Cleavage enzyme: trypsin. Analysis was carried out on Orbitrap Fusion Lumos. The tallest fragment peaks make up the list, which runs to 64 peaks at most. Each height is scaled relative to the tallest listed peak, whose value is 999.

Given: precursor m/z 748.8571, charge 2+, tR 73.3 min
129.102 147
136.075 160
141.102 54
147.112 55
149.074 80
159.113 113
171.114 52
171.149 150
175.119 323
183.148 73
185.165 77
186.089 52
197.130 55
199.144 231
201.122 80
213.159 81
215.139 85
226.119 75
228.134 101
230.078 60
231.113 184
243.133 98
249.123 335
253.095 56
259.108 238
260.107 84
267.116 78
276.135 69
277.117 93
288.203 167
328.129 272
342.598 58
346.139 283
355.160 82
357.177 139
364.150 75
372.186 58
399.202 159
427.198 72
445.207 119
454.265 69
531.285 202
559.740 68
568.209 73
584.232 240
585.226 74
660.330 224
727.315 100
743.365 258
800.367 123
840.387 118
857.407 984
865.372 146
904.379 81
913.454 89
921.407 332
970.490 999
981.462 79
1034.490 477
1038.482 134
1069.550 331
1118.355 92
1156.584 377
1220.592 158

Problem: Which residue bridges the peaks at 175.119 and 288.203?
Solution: The observed gap, 113.084, agrees with the residue mass of leucine or isoleucine (L/I), 113.084.

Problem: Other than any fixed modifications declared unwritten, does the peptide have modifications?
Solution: Yes. To be listed: oxidation on M7.

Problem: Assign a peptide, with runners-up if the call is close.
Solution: EFSVLNM[Oxidation]ENEIR
Est. probability: 0.99
Alternatives: none

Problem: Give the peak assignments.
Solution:
y1: 175.119
a2: 249.123
b2-18: 259.108
b2: 277.117
y2: 288.203
b3-18: 346.139
int NEI: 357.177
b3: 364.150
b4-18: 445.207
y4: 531.285
y5: 660.330
y6-64: 743.365
y7-64: 857.407
y7-17: 904.379
y7: 921.407
y8-64: 970.490
y8: 1034.490
y10: 1220.592

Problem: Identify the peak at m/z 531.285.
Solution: m/z 531.285 is y4: the last 4 residues (NEIR), charge 1+.